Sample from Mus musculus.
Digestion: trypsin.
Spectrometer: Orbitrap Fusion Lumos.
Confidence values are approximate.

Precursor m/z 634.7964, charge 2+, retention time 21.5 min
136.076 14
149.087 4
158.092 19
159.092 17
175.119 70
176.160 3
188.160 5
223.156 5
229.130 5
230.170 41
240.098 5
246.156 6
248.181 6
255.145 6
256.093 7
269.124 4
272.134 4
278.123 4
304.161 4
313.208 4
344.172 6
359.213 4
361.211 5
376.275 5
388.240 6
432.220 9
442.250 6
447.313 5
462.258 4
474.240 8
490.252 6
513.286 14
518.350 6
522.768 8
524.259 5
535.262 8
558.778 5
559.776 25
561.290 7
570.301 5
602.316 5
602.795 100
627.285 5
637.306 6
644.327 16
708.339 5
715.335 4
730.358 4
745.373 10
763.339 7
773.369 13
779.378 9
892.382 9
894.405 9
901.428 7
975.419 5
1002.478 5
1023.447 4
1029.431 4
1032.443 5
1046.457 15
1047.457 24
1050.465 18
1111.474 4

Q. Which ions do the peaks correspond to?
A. 158.092: y1-NH3 | 175.119: y1 | 230.170: intact tag | 304.161: y2 | 361.211: b1 | 432.220: y3 | 462.258: a2 | 490.252: b2 | 561.290: b3 | 602.795: parent-CH4SO²⁺ | 644.327: b4-CH4SO | 715.335: y6-CH4SO | 773.369: b5-CH4SO | 901.428: b6-CH4SO

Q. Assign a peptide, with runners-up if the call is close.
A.
1. (tmt)-MEAM(ox)EQER (very likely, 95%)